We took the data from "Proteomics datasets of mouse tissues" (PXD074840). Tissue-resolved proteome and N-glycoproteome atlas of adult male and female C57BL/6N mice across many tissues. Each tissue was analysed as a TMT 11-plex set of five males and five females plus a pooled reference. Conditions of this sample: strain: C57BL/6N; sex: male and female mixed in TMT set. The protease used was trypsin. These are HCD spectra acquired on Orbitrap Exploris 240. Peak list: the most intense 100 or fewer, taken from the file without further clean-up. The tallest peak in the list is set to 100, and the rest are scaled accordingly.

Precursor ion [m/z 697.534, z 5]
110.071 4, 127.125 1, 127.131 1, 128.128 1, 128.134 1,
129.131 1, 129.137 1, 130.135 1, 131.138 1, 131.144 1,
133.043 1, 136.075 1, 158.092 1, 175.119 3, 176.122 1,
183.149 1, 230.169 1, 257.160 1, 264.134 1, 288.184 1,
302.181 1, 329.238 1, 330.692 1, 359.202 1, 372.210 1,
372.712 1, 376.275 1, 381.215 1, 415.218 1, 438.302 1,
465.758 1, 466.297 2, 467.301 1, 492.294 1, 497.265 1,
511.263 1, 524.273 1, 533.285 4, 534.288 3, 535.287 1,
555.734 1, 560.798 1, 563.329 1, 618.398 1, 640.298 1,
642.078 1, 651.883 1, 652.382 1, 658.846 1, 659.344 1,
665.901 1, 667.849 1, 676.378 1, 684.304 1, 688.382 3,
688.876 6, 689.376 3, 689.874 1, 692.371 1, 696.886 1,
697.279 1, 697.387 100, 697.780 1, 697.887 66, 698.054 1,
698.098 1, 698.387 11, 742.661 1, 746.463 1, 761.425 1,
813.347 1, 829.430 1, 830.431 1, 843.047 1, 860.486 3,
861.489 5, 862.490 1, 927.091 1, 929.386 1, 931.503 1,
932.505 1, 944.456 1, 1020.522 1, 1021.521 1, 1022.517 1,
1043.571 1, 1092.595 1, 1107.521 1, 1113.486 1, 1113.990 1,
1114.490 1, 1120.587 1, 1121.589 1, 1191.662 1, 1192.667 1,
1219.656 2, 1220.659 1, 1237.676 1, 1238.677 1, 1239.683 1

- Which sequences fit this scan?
  [TMT6plex]-VHHGTPLSEAPHDDAHGNFQYDHEAFLGR
Posterior probability: 99%

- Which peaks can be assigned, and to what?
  {"110.071": "imm. H", "175.119": "y1", "466.297": "b2", "128.134": "tag reporter", "330.692": "b4++", "127.125": "tag reporter", "230.169": "tag ion", "563.329": "y5", "829.430": "y7", "372.210": "b5-H2O++", "329.238": "b1", "127.131": "tag reporter", "136.075": "imm. Y", "129.137": "tag reporter", "128.128": "tag reporter", "692.371": "y6", "381.215": "b5++", "1113.486": "y19++", "944.456": "y8", "1107.521": "y9", "158.092": "y1-NH3", "302.181": "b3++", "176.122": "y1 13C", "130.135": "tag reporter", "372.712": "b5-H2O++ 13C", "1114.490": "y19++ 13C2", "467.301": "b2 13C", "131.144": "tag reporter", "1113.990": "y19++ 13C", "438.302": "a2", "129.131": "tag reporter", "492.294": "y4", "742.661": "y19+++", "830.431": "y7 13C", "415.218": "y7++", "131.138": "tag reporter", "761.425": "b5"}